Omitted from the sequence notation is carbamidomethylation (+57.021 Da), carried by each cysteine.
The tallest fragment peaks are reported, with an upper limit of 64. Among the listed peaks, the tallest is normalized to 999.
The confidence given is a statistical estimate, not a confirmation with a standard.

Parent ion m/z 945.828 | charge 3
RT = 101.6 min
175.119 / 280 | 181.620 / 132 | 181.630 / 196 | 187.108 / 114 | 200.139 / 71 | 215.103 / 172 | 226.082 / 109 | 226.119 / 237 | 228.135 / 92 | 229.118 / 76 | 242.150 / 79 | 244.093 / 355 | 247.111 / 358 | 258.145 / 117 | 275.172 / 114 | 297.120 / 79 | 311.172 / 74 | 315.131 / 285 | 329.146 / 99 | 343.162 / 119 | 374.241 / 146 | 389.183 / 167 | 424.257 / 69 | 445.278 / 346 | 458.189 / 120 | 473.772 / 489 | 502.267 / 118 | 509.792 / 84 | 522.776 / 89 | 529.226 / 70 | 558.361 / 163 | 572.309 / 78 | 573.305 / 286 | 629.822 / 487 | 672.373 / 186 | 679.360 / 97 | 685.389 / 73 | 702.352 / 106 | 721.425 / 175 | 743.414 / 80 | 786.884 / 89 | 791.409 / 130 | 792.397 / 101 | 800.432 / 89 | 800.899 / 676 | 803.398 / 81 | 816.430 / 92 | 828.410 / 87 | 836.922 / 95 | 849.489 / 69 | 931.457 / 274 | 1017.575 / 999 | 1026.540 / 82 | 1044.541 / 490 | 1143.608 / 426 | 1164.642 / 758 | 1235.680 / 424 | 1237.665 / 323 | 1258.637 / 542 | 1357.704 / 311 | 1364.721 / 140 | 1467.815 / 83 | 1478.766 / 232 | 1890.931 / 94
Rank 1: AGLSLKDMDLVDVNEAFAPQYLAVQK
How sure: 99%
PTMs: none
Bonds covered: 19 of 25
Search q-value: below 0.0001
Residues whose order the peaks leave open: A1-L3, S4-D7, Q25-K26
Fragment ions: int. VD-CO 187.108, int. VQ-CO 200.139, int. VD 215.103, int. NE-H2O 226.082, int. PQ 226.119, int. VQ 228.135, int. DL 229.118, b3 242.150, int. NE 244.093, y2-NH3 258.145, y2 275.172, int. NEA-H2O 297.120, b4-H2O 311.172, int. NEA 315.131, int. DVN 329.146, int. VNE 343.162, y3 374.241, int. PQY 389.183, b5-H2O 424.257, y4 445.278, int. DVNE 458.189, y8++ 473.772, int. PQYL 502.267, b10++ 522.776, y5 558.361, b11++ 572.309, int. PQYLA 573.305, b12++ 629.822, int. PQYLAV 672.373, b13++ 679.360, b7 685.389, y6 721.425, b15++ 800.899, b8 816.430, y7 849.489, b9 931.457, y9 1017.575, b10 1044.541, b11 1143.608, y10 1164.642, y11 1235.680, b12 1258.637, b13 1357.704, y12 1364.721, y13 1478.766

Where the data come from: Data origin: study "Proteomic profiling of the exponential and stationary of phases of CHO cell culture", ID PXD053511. The origin of the sample is Cricetulus griseus. Sample conditions: strain: CHO-K1GS (non-antibody producing); material: cell pellet; medium: CD FortiCHO with 4 mM L-glutamine; treatment: cycloheximide before harvest; dose: 100 µg/ml for 5 min; time: 96 h (exponential phase). Digestion: trypsin. Tandem mass spectra were obtained on Orbitrap Eclipse by means of HCD fragmentation.